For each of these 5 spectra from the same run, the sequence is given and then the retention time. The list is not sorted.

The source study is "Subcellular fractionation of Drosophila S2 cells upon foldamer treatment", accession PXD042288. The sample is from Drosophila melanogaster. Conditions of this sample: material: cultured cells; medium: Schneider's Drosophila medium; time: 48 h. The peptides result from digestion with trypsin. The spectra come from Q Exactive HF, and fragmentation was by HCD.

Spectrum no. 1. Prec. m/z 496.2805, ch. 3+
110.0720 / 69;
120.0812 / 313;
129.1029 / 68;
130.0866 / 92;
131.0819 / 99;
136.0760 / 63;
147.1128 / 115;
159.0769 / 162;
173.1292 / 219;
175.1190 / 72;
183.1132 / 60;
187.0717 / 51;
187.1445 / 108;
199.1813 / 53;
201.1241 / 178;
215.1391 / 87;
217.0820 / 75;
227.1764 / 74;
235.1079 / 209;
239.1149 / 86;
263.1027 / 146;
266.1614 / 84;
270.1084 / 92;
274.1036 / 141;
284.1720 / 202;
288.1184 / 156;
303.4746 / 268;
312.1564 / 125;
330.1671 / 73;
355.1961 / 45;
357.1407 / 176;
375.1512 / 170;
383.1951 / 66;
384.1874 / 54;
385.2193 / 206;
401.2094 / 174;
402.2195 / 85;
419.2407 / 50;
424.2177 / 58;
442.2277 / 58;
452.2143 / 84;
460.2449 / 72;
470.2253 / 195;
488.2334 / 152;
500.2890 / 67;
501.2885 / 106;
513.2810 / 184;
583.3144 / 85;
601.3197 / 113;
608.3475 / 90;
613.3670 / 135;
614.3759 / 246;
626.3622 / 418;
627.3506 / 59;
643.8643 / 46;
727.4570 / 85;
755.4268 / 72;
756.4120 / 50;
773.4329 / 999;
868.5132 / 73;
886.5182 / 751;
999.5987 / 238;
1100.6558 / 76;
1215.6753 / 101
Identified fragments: 110.0720 [imm(H)]; 120.0812 [imm(F)]; 129.1029 [y1-H2O]; 130.0866 [y1-NH3]; 131.0819 [internal SA-CO]; 147.1128 [y1]; 159.0769 [internal SA]; 173.1292 [a2]; 183.1132 [b2-H2O]; 187.0717 [internal AD]; 187.1445 [internal TL-CO]; 199.1813 [internal LL-CO]; 201.1241 [b2]; 215.1391 [internal TL]; 217.0820 [internal DT]; 227.1764 [internal LL]; 239.1149 [internal TH]; 266.1614 [y2-H2O]; 270.1084 [internal ADT-H2O]; 274.1036 [internal SAD]; 284.1720 [y2]; 288.1184 [internal ADT]; 312.1564 [internal DTL-H2O]; 330.1671 [internal DTL]; 375.1512 [internal SADT]; 385.2193 [y3]; 470.2253 [b5-H2O]; 488.2334 [b5]; 513.2810 [y4]; 583.3144 [b6-H2O]; 601.3197 [b6]; 608.3475 [y10(2+)]; 626.3622 [y5]; 643.8643 [y11(2+)]; 755.4268 [y6-H2O]; 756.4120 [y6-NH3]; 773.4329 [y6]; 868.5132 [y7-H2O]; 886.5182 [y7]; 999.5987 [y8]; 1100.6558 [y9]; 1215.6753 [y10]
Best hit: ISADTLLFLQTHK [very high, 99%]
RT: 51.4 min

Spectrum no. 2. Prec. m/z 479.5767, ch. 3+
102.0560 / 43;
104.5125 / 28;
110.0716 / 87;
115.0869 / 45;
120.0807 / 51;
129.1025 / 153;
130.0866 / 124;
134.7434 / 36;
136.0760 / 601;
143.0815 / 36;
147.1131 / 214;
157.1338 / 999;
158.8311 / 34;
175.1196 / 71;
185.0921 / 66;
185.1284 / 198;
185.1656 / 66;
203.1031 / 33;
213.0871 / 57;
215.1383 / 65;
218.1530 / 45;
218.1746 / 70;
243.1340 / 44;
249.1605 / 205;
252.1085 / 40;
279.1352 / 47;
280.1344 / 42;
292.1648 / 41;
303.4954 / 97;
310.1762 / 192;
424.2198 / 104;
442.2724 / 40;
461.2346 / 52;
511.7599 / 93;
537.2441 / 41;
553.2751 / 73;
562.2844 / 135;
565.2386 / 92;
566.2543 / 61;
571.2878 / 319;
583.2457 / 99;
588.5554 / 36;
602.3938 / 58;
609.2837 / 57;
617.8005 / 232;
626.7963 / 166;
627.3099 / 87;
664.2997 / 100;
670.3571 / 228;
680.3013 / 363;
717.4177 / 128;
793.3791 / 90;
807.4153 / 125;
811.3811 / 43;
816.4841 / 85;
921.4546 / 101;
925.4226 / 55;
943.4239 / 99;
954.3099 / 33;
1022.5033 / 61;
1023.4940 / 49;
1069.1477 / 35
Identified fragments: 102.0560 [imm(E)]; 110.0716 [imm(H)]; 120.0807 [imm(F)]; 129.1025 [y1-H2O]; 130.0866 [y1-NH3]; 136.0760 [imm(Y)]; 147.1131 [y1]; 157.1338 [a2]; 185.0921 [internal TT-H2O]; 185.1284 [b2]; 203.1031 [internal TT]; 215.1383 [internal LE-CO]; 243.1340 [internal LE]; 252.1085 [internal NH]; 292.1648 [y2-H2O]; 310.1762 [y2]; 424.2198 [y3]; 461.2346 [y7(2+)]; 511.7599 [y8(2+)]; 553.2751 [y9-H2O(2+)]; 562.2844 [y9(2+)]; 571.2878 [y4]; 617.8005 [y10-H2O(2+)]; 626.7963 [y10(2+)]; 670.3571 [y5]; 807.4153 [y6]; 921.4546 [y7]; 1022.5033 [y8]
Best hit: ALETTNHVFNYK [very high, 99%]
RT: 35.7 min

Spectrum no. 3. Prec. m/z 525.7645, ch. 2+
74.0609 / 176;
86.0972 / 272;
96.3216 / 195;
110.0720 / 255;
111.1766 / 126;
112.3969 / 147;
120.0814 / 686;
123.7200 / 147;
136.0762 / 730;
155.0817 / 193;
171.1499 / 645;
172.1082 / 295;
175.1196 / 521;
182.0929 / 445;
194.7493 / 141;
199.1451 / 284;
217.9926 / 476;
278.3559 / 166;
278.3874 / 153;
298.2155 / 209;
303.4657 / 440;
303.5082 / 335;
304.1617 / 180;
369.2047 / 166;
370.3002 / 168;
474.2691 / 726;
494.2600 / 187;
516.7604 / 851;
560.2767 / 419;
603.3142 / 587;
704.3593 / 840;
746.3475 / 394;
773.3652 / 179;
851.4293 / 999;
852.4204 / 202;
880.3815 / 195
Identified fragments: 74.0609 [imm(T)]; 120.0814 [imm(F)]; 172.1082 [a2]; 175.1196 [y1]; 182.0929 [b2-H2O]; 304.1617 [y2]; 474.2691 [y4]; 516.7604 [p-H2O(2+)]; 603.3142 [y5]; 704.3593 [y6]; 851.4293 [y7]
Best hit: QAFTEAVER [very high, 99%]
RT: 32.5 min

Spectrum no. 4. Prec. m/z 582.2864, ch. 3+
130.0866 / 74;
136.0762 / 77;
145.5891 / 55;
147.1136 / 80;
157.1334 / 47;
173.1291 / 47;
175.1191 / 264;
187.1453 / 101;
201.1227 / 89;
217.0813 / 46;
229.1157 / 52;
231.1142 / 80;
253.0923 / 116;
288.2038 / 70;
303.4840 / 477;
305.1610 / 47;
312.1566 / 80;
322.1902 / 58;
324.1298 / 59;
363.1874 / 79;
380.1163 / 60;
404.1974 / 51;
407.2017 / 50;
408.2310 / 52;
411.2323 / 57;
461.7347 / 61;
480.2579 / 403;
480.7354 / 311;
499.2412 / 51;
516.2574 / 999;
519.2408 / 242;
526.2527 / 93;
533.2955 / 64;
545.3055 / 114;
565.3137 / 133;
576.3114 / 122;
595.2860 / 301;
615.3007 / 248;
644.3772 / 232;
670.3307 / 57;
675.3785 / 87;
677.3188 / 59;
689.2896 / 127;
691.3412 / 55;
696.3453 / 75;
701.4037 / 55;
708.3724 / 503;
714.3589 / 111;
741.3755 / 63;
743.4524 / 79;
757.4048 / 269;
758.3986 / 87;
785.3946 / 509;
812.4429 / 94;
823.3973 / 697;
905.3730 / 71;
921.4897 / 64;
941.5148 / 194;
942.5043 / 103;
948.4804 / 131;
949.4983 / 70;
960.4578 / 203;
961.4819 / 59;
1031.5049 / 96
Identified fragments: 175.1191 [y1]; 253.0923 [internal HD]; 305.1610 [y2-NH3]; 322.1902 [y2]; 324.1298 [internal AHD]; 461.7347 [b8(2+)]; 480.2579 [y4]; 480.7354 [y8(2+)]; 516.2574 [b4]; 519.2408 [b9(2+)]; 595.2860 [y5]; 615.3007 [y11(2+)]; 691.3412 [y6-NH3]; 696.3453 [b6-H2O]; 708.3724 [y6]; 714.3589 [b6]; 757.4048 [a7]; 785.3946 [b7]; 823.3973 [y7]; 960.4578 [y8]; 1031.5049 [y9]
Best hit: RPFDPTAHDLDASFR [very high, 99%]
RT: 42.0 min

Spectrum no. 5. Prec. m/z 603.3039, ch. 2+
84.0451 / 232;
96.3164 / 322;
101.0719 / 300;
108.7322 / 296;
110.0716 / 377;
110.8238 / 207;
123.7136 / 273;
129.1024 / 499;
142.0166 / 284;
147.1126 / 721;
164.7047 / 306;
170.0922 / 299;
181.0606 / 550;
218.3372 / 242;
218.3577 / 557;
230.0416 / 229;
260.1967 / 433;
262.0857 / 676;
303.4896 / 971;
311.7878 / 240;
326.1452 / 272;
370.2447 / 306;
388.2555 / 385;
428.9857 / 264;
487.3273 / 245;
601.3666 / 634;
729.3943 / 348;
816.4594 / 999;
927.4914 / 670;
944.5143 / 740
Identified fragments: 84.0451 [imm(Q-NH3)]; 101.0719 [imm(Q)]; 129.1024 [y1-H2O]; 147.1126 [y1]; 260.1967 [y2]; 262.0857 [b2]; 326.1452 [b3-CH4SO]; 370.2447 [y3-H2O]; 388.2555 [y3]; 487.3273 [y4]; 601.3666 [y5]; 816.4594 [y7]; 927.4914 [y8-NH3]; 944.5143 [y8]
Best hit: NM(+15.99)QSQNVQLK [very high, 99%]
RT: 25.1 min